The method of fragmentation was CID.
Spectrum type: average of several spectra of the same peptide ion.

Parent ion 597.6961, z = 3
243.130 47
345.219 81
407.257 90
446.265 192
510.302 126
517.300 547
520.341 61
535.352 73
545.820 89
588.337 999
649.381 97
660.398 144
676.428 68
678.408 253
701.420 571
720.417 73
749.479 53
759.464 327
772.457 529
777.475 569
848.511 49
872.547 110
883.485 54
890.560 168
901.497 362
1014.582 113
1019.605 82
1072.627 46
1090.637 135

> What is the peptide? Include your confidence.
ELKPPLVLEALAATGLR (confidence 0.99)

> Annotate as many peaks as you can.
b2: 243.130
y3: 345.219
internal-PPLV: 407.257
y4: 446.265
b9++: 510.302
y5: 517.300
internal-PPLVL: 520.341
b10++: 545.820
y6: 588.337
internal-PPLVLE: 649.381
b6-H2O: 660.398
b6: 678.408
y7: 701.420
a7: 749.479
b7-H2O: 759.464
y8: 772.457
b7: 777.475
b8-H2O: 872.547
y9-H2O: 883.485
b8: 890.560
y9: 901.497
y10: 1014.582
b9: 1019.605
b10-H2O: 1072.627
b10: 1090.637

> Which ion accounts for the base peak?
At m/z 588.337 the ion is y6, which denotes the last 6 residues (AATGLR), charge 1+.

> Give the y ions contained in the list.
y3, y4, y5, y6, y7, y8, y9 and y10.